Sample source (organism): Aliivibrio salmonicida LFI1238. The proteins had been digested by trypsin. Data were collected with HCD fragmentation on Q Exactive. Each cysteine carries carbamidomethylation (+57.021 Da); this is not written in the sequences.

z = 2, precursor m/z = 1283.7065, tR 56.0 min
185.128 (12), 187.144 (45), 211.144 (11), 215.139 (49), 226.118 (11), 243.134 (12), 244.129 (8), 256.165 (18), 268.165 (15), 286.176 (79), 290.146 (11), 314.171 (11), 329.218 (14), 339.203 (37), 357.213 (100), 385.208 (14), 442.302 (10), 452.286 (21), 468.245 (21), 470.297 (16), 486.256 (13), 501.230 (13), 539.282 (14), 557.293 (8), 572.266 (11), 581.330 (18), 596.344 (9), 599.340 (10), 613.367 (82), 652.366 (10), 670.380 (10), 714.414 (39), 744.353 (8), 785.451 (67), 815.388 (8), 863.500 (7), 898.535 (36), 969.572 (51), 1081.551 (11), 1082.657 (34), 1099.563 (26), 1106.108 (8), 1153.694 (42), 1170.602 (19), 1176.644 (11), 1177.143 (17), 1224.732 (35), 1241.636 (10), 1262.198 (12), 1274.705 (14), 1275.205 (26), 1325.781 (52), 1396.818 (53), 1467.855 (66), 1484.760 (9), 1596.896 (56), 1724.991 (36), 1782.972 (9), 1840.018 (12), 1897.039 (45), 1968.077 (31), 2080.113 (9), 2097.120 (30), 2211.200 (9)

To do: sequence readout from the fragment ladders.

In neutral form, the 2+ precursor at m/z 1283.7065 has a mass of 2565.398 Da.

From a start of water plus a proton (19.018), the y ions read from the C-terminal end:
y2 290.146: +271.128 = a gap that could be D + R
y? 613.367: +323.221 = a gap of unknown composition
y? 714.414: +101.047 = T
y? 785.451: +71.037 = A
y? 898.535: +113.084 = L/I
y? 969.572: +71.037 = A
y? 1082.657: +113.085 = L/I
y? 1153.694: +71.037 = A
y? 1224.732: +71.038 = A
y? 1325.781: +101.049 = T
y? 1396.818: +71.037 = A
y? 1467.855: +71.037 = A
y? 1596.896: +129.041 = E
y? 1724.991: +128.095 = K
y? 1840.018: +115.027 = D
y? 1897.039: +57.021 = G
y? 1968.077: +71.038 = A
y? 2097.120: +129.043 = E
Mass difference, last y ion to MH+: 469.29 = a gap of unknown composition

With a proton (1.007) as the starting point, the b ladder from the N-terminus reads:
b2 215.139: +214.132 = a gap that could be L/I + T
b3 286.176: +71.037 = A
b4 357.213: +71.037 = A
b5 470.297: +113.084 = L/I
b6 599.340: +129.043 = E
b7 670.380: +71.040 = A
b? 1099.563: +429.183 = a gap of unknown composition
b? 1170.602: +71.039 = A
b? 1241.636: +71.034 = A
b? 1484.760: +243.124 = a gap that could be D + K, or R + S

Sequence with mass gaps: <gap 214.132>AALEAGDKEAATAALALAT<gap 323.221><gap 271.128>. Each L may be isoleucine.

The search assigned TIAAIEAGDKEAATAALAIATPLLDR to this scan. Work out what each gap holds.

214.132 Da is TI, whose residues add up to 214.132.
323.221 Da is PLL, whose residues add up to 323.221.
271.128 Da is DR, whose residues add up to 271.128.
Whole peptide: calculated 2565.401 Da, measured 2565.398.

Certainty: confident, 99%
Peak labels:
- y2+, 290.15
- y5+, 613.37
- y6+, 714.41
- y7+, 785.45
- y8+, 898.54
- y9+, 969.57
- y10+, 1082.66
- y11+, 1153.69
- y12+, 1224.73
- y13+, 1325.78
- y14+, 1396.82
- y15+, 1467.86
- y16+, 1596.90
- y17+, 1724.99
- y18+, 1840.02
- y19+, 1897.04
- y20+, 1968.08
- y21+, 2097.12
- y24++, 1176.64
- b2+, 215.14
- b3+, 286.18
- b4+, 357.21
- b5+, 470.30
- b6+, 599.34
- b7+, 670.38
- b11+, 1099.56
- b12+, 1170.60
- b13+, 1241.64
- b16+, 1484.76
- y5-NH3+, 596.34
- b3-H2O+, 268.17
- b4-H2O+, 339.20
- b5-H2O+, 452.29
- b6-H2O+, 581.33
- b7-H2O+, 652.37
- b11-H2O+, 1081.55
- a2+, 187.14
- a4+, 329.22
- a5+, 442.30
- p-H2O++, 1274.71
- p-NH3++, 1275.21
- int. IA, 185.13
- int. PL, 211.14
- int. IE, 243.13
- int. DK, 244.13
- int. IAA, 256.17
- int. AIE, 314.17
- int. AAIE, 385.21
- y24++ iso1, 1177.14